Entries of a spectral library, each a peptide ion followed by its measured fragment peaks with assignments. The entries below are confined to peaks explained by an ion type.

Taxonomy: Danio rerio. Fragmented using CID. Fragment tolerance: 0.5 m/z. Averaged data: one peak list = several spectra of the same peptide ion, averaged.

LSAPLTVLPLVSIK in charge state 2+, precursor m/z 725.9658
347.20	157	y3
590.40	999	y11^2
626.00	510	y12^2
656.40	577	y6
657.40	169	y6 isotope
664.40	372	b7-H2O
665.40	136	b7-H2O isotope
682.60	149	b7
717.00	226	prec-H2O^2
769.60	947	y7
770.60	368	y7 isotope
868.60	339	y8
869.60	187	y8 isotope
969.80	382	y9
1086.80	105	b11-H2O
1179.80	168	y11
Confidence: 99%

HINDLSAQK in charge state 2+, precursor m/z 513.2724
251.20	471	b2
258.20	69	y2-NH3
275.20	112	y2
346.20	62	y3
347.20	89	b3-H2O
433.20	163	y4
480.20	476	b4
481.20	69	b4 isotope
504.20	144	prec-H2O^2
528.40	47	y5-H2O
546.40	468	y5
547.40	187	y5 isotope
593.40	92	b5
661.40	121	y6
680.40	69	b6
751.40	65	b7
758.40	78	y7-NH3
775.40	999	y7
776.40	335	y7 isotope
879.60	109	b8
888.60	258	y8
889.60	88	y8 isotope
Confidence: 99%

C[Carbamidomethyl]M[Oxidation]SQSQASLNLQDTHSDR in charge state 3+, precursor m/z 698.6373
308.00	181	b2
514.20	117	y4
615.20	113	y5
643.20	252	y11^2
678.80	457	y12^2
692.80	999	prec-H2O^3
730.20	214	y6
742.80	118	y13^2
786.20	330	y14^2
841.40	142	y7-NH3 or y15-H2O^2
858.40	142	y7
894.00	609	y16^2
960.80	167	b17^2
1285.60	117	y11
Confidence: 99%

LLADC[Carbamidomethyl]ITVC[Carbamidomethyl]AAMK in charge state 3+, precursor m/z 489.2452
227.00	182	b2
278.00	181	y2
290.60	123	y5^2
340.20	274	y6^2
343.60	210	b6^2
349.20	108	y3
385.20	154	b7-H2O^2 or a4
390.60	585	y7^2
394.20	594	b7^2
420.20	135	y4
434.60	597	b8-H2O^2
443.80	122	b8^2
483.20	999	prec-H2O^3
523.80	119	b9^2
559.20	177	b10^2
573.20	400	b5
574.20	138	b5 isotope
580.20	789	y5
581.20	267	y5 isotope
594.80	354	b11^2
620.20	297	y11^2
660.20	253	b12^2
679.20	562	y6
680.20	217	y6 isotope
686.40	424	b6
780.40	654	y7
781.40	287	y7 isotope
787.40	156	b7
1188.60	118	b11
Confidence: 99%